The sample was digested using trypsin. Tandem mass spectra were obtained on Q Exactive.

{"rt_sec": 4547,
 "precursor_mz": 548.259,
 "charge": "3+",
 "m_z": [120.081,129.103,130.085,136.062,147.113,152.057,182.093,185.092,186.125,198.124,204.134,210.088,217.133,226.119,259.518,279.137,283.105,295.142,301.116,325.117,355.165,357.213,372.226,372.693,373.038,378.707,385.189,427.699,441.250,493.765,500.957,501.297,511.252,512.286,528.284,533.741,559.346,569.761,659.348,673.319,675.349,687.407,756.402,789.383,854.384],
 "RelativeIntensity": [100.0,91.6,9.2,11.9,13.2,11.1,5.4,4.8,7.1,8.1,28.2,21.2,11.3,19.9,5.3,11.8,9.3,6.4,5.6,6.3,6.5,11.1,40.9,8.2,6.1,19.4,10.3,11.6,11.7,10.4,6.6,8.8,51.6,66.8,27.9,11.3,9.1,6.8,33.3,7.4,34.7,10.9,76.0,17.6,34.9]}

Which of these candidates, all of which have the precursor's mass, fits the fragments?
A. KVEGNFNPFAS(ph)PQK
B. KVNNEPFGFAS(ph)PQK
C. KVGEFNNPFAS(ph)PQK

Candidate A: KVEGNFNPFAS(ph)PQK.

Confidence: 99%
Peaks accounted for:
120.08: Imm-F
129.10: y1-H2O
130.09: y1-NH3
147.11: y1
198.12: int. PQ-CO
226.12: int. PQ
283.11: int. EGN-H2O
301.12: int. EGN
357.21: b3
372.23: y3
378.71: y7-H3PO4++
427.70: y7++
441.25: y4-H3PO4
511.25: b5-NH3
512.29: y5-H3PO4
528.28: b5
659.35: y6-H3PO4
675.35: b6
756.40: y7-H3PO4
789.38: b7
854.38: y7